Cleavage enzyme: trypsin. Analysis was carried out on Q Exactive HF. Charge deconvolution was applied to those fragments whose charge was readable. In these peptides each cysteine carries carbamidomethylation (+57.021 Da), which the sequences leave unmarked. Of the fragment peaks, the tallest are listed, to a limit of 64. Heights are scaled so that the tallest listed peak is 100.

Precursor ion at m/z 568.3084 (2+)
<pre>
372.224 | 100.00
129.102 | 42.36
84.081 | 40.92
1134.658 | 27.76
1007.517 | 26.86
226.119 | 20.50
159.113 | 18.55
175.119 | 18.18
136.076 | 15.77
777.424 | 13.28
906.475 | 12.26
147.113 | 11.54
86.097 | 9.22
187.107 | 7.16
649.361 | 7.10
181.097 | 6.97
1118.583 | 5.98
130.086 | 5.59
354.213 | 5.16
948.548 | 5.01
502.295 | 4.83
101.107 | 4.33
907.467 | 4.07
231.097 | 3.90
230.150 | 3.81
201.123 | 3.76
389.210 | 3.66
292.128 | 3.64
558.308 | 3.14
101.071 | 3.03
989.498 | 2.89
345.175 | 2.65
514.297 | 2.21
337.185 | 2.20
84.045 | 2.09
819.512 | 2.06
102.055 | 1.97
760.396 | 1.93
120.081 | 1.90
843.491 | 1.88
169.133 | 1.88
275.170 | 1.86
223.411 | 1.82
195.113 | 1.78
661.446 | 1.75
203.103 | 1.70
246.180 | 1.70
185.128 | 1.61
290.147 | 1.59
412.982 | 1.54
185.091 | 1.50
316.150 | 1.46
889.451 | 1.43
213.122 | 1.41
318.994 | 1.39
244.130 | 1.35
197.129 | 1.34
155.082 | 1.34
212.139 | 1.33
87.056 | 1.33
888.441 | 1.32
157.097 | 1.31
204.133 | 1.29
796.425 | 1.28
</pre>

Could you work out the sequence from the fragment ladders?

Since the precursor at m/z 568.3084 has charge 2+, its neutral mass is 1134.602 Da.

y series | from C-terminus | start H2O + H+ (19.018):
y1 175.119: +156.101 = R
y2 290.147: +115.028 = D
y3 389.210: +99.063 = V
y4 502.295: +113.085 = L/I
y5 649.361: +147.066 = F
y6 777.424: +128.063 = Q
y7 906.475: +129.051 = E
y8 1007.517: +101.042 = T
Interval from the last y ion to the full peptide (MH+): 128.09 = K

It matches KTEQFLVDR, which is 1134.603 Da by calculation. The ladders do not distinguish L from I.

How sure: 0.99
Explained peaks: 84.045 Imm-E-H2O | 84.081 Imm-K-NH3 | 86.097 Imm-L/I | 101.071 Imm-Q | 101.107 a1 | 102.055 Imm-E | 120.081 Imm-F | 175.119 y1 | 212.139 b2-H2O | 213.122 b2-NH3 | 230.150 b2 | 244.130 b4²⁺ | 290.147 y2 | 389.210 y3 | 502.295 y4 | 649.361 y5 | 760.396 y6-NH3 | 777.424 y6 | 888.441 y7-H2O | 889.451 y7-NH3 | 906.475 y7 | 989.498 y8-H2O | 1007.517 y8